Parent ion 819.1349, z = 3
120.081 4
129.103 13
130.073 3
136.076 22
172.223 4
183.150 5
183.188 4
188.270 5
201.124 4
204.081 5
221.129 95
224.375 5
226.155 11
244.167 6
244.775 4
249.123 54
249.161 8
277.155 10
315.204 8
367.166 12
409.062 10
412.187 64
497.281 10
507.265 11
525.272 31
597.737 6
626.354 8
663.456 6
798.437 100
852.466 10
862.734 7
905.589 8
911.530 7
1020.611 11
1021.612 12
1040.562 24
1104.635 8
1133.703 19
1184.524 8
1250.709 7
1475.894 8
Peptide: TFYLIDVKPKPIEIPLSGEAPK (highly likely)
Modified residues: none | Elemental formula: C117H187N25O32 | Mass error: +2.2 ppm | Intensity explained: 76% | Cleavages seen: 10 of 21 | Protein match: LETM1 domain-containing protein LETM2, mitochondrial (LETM2, Q2VYF4)
Peaks accounted for:
120.081 4 imm F
129.103 13 y1-H2O
130.073 3 unassigned
136.076 22 imm Y
172.223 4 unassigned
183.150 5 unassigned
183.188 4 unassigned
188.270 5 unassigned
201.124 4 internal-LS
204.081 5 unassigned
221.129 95 a2
224.375 5 unassigned
226.155 11 y2-H2O
244.167 6 y2
244.775 4 unassigned
249.123 54 b2
249.161 8 internal-YL-CO
277.155 10 internal-YL
315.204 8 y3
367.166 12 unassigned
409.062 10 unassigned
412.187 64 b3
497.281 10 a4
507.265 11 b4-H2O
525.272 31 b4
597.737 6 unassigned
626.354 8 unassigned
663.456 6 unassigned
798.437 100 y8
852.466 10 b7
862.734 7 unassigned
905.589 8 unassigned
911.530 7 y9
1020.611 11 unassigned
1021.612 12 unassigned
1040.562 24 y10
1104.635 8 unassigned
1133.703 19 unassigned
1184.524 8 unassigned
1250.709 7 y12
1475.894 8 unassigned

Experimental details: Taxonomy: Homo sapiens. Proteins were digested with trypsin. Which fragmentation method? HCD.